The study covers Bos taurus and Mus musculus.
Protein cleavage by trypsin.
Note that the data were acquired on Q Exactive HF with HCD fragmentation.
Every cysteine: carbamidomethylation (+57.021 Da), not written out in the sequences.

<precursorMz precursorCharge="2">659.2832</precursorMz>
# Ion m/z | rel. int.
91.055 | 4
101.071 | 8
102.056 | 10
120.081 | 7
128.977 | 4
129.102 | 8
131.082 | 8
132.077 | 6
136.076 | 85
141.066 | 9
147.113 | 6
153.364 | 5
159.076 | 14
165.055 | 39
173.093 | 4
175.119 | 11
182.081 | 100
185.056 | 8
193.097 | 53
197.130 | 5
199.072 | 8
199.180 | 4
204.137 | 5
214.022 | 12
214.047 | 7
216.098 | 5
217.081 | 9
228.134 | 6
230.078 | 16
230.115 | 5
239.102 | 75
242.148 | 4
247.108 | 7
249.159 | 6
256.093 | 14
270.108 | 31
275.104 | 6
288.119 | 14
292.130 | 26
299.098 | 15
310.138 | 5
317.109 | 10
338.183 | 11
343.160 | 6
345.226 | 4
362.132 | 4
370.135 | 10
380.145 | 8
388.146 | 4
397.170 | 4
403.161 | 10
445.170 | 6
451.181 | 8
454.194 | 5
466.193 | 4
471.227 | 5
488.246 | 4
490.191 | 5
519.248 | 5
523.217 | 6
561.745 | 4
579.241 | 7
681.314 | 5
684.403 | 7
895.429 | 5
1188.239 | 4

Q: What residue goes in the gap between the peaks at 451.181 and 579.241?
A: The residue mass of glutamine (Q) is 128.059, which matches the gap of 128.060.

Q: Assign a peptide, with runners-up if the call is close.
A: ASEYQLNDSAGY
Match probability: 0.99

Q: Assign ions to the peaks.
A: y1 = 182.081, y2 = 239.102, y3 = 310.138, y4 = 397.170, b2 = 159.076, b3 = 288.119, b4 = 451.181, b5 = 579.241, y3-H2O = 292.130, b2-H2O = 141.066, b3-H2O = 270.108, a2 = 131.082, internal-SE-H2O = 199.072, internal-SAG = 216.098, internal-SE = 217.081, internal-LN = 228.134, internal-ND = 230.078, internal-QL = 242.148, internal-NDS-H2O = 299.098, internal-NDS = 317.109, internal-LND = 343.160, internal-SEY-H2O = 362.132, internal-SEY = 380.145, internal-NDSA = 388.146, Q immonium = 101.071, E immonium = 102.056, Y immonium = 136.076

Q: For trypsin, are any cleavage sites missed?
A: Missed sites: 0.

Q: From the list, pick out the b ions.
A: b2, b3, b4 and b5.